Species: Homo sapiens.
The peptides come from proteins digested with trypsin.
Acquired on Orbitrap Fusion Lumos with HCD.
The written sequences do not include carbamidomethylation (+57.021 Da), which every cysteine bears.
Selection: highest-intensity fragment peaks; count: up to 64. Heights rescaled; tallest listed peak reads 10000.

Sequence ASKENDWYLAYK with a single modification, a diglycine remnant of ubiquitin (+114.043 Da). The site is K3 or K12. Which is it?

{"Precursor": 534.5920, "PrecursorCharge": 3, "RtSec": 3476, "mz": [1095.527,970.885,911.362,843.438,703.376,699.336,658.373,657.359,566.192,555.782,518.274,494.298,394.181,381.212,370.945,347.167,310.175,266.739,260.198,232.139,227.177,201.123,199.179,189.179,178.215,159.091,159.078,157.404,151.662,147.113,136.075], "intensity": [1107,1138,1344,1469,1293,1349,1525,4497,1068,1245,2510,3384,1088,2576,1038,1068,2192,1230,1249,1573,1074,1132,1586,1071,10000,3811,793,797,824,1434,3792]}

The modification is on K3: ASK(gg)ENDWYLAYK. y3 at 381.212, y4 at 494.298 and y5 at 657.359 will fit K3 but will not fit K12.

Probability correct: 99%
Peak identities: imm Y (136.075), y1 (147.113), b2 (159.078), imm W (159.091), y2 (310.175), y3 (381.212), y4 (494.298), y5 (657.359), y6 (843.438)